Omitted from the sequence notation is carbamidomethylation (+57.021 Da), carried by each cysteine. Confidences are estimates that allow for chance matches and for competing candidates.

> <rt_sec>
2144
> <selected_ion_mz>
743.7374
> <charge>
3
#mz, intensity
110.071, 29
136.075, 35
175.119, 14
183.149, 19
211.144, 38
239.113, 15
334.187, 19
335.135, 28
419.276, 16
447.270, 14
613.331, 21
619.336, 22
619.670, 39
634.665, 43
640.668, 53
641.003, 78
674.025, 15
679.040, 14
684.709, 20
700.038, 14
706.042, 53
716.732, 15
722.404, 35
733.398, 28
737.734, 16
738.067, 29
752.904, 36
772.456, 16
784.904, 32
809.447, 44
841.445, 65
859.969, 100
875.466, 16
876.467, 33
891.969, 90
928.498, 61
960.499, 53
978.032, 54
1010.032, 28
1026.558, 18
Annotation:
- y16-CH4SO++, 859.97
- y16++, 891.97
- y17+++ M+1, 641.00
- y15++, 841.45
- y17-CH4SO++, 928.50
- y18-CH4SO++, 978.03
- y17+++, 640.67
- y19+++, 706.04
- y17++, 960.50
- y15-CH4SO++, 809.45
- b2+, 211.14
- y14-CH4SO++, 752.90
- parent-CH4SO+++, 722.40
- Y immonium, 136.08
- y14++, 784.90
- H immonium, 110.07
- parent-NH3+++, 738.07
- y7+, 733.40
- y18++, 1010.03
- a2+, 183.15
- internal-PVH, 334.19
- parent-H2O+++, 737.73
- a4+, 419.28
- y1+, 175.12
- b4+, 447.27
Best hit: IPVHTLNAAYM[Oxidation]IRPGIGYAR
Estimated confidence: 0.90
Formula: C101H161N29O26S
Monoisotopic mass: 2228.1888 Da
Observed mass: 2228.190 Da
Order not fixed by the main ion series: N7-R13, P14-A19

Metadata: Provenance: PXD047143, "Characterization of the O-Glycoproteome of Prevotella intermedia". Derived from Prevotella intermedia ATCC 25611 = DSM 20706. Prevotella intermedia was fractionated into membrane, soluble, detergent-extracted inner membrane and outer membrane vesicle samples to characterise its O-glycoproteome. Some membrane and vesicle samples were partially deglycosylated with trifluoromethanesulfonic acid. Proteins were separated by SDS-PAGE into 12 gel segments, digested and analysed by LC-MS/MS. Sample details: strain: ATCC 25611. Cleaved with trypsin. Recorded on Orbitrap Fusion Lumos.